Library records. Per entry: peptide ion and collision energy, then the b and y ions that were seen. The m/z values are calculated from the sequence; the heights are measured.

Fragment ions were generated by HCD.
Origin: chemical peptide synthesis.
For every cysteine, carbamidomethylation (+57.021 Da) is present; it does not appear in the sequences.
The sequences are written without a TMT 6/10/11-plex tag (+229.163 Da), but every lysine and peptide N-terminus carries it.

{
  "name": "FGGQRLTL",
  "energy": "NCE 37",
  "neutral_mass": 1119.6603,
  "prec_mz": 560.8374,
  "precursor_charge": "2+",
  "MZ": [132.102,233.150,346.234,377.239,388.224,434.260,444.766,491.282,495.290,502.335,619.340,630.393,687.415,744.436],
  "i": [110,440,10,330,1000,280,140,280,270,40,210,10,40,250],
  "annotation": ["y1","y2","y3","b1","b5^2+","b2","b6^2+","b3","b7^2+","y4","b4","y5","y6","y7"]
}

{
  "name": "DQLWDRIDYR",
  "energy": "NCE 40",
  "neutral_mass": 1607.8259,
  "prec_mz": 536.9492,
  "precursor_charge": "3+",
  "MZ": [175.119,338.182,345.197,361.701,453.209,473.256,522.277,566.293,578.819,586.340,632.825,636.333,772.419,887.446,1043.547],
  "i": [250,1000,170,80,40,310,110,50,20,190,40,310,30,80,20],
  "annotation": ["y1","y2","b1","y5^2+","y3","b2","b6^2+","y4","b7^2+","b3","y9^2+","b8^2+","b4","b5","b6"]
}

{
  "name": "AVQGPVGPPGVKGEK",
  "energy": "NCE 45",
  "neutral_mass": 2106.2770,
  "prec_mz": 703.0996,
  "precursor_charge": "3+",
  "MZ": [301.207,376.276,400.276,460.302,505.318,509.837,528.334,538.347,562.340,585.356,586.874,635.400,663.911,682.409,713.445,761.971,781.477,790.482,838.498,919.598,935.551,1075.688,1089.625,1172.740,1188.694,1269.793,1326.815,1425.883],
  "i": [1000,210,550,40,50,30,440,30,280,710,150,160,120,60,10,20,150,20,210,120,10,60,20,190,10,70,50,20],
  "annotation": ["b1","y1","b2","y4^2+","y2","y5^2+","b3","y6^2+","y3","b4","y7^2+","y8^2+","y9^2+","b5","y10^2+","y11^2+","b6","y12^2+","b7","y4","b8","y6","b10","y7","b11","y8","y9","y10"]
}

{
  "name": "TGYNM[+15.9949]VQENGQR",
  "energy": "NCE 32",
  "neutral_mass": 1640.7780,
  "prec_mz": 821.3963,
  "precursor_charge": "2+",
  "MZ": [175.119,303.178,331.218,360.199,388.239,474.242,551.303,603.284,665.346,731.343,812.381,830.411,911.449,1039.508,1091.490,1168.551,1282.594,1311.575,1467.674],
  "i": [573,49,573,147,210,699,378,126,399,245,1000,252,308,182,105,196,56,231,119],
  "annotation": ["y1","y2","b1","y3","b2","y4","b3","y5","b4","y6","b5","y7","b6","b7","y9","b8","b9","y11","b11"]
}

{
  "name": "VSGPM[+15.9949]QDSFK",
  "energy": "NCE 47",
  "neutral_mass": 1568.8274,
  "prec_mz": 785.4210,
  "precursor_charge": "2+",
  "MZ": [329.239,376.276,416.271,473.292,523.344,570.345,610.376,725.403,853.462],
  "i": [1000,730,630,500,330,90,660,160,60],
  "annotation": ["b1","y1","b2","b3","y2","b4","y3","y4","y5"]
}

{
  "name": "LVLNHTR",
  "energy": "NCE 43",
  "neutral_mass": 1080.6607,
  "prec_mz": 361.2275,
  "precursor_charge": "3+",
  "MZ": [175.119,207.116,276.167,343.254,413.226,442.323,527.268,555.407,640.353],
  "i": [260,40,260,1000,70,310,50,30,10],
  "annotation": ["y1","y3^2+","y2","b1","y3","b2","y4","b3","y5"]
}

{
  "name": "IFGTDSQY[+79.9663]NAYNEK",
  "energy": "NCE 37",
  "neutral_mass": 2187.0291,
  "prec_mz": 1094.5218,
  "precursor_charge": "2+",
  "MZ": [343.254,376.276,490.323,505.318,547.344,619.361,648.392,763.419,782.425,850.451,853.462,967.505,978.509,1221.539,1335.582,1406.619,1425.625],
  "i": [1000,710,380,310,180,460,140,600,310,80,170,130,150,50,40,30,90],
  "annotation": ["b1","y1","b2","y2","b3","y3","b4","b5","y4","b6","y5","y6","b7","b8","b9","b10","y9"]
}

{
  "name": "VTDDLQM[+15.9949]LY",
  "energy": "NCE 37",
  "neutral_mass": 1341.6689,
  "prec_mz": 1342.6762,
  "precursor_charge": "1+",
  "MZ": [329.239,430.286,545.313,660.340,773.424,901.483,1048.518],
  "i": [190,70,260,1000,240,330,10],
  "annotation": ["b1","b2","b3","b4","b5","b6","b7"]
}

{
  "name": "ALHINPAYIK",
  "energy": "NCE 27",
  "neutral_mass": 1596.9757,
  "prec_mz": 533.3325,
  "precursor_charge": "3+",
  "MZ": [276.179,332.721,376.276,389.742,410.760,414.291,438.269,467.782,473.787,489.360,551.350,555.319,611.861,652.423,664.434,723.460,778.477,820.513,934.556],
  "i": [190,110,200,1000,380,60,220,70,440,270,250,120,10,320,90,60,120,210,30],
  "annotation": ["b3^2+","b4^2+","y1","b5^2+","y5^2+","b2","b6^2+","y6^2+","b7^2+","y2","b3","b8^2+","b9^2+","y3","b4","y4","b5","y5","y6"]
}

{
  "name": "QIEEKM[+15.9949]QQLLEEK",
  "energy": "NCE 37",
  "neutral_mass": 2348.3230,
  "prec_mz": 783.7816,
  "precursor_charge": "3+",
  "MZ": [358.229,376.276,471.313,505.318,543.832,600.355,617.349,634.361,681.379,729.398,745.408,747.445,801.950,810.973,858.492,860.529,875.495,923.013,940.016,987.535,988.588,996.558,1086.656,1116.646,1974.062],
  "i": [901,930,380,648,352,465,56,732,99,394,268,1000,141,42,127,535,70,56,42,127,225,113,85,183,56],
  "annotation": ["b1","y1","b2","y2","b5^2+","b3","b6^2+","y3","b7^2+","b4","b8^2+","y4","b9^2+","y9^2+","b10^2+","y5","y10^2+","b11^2+","y11^2+","b12^2+","y6","y12^2+","b5","y7","b12"]
}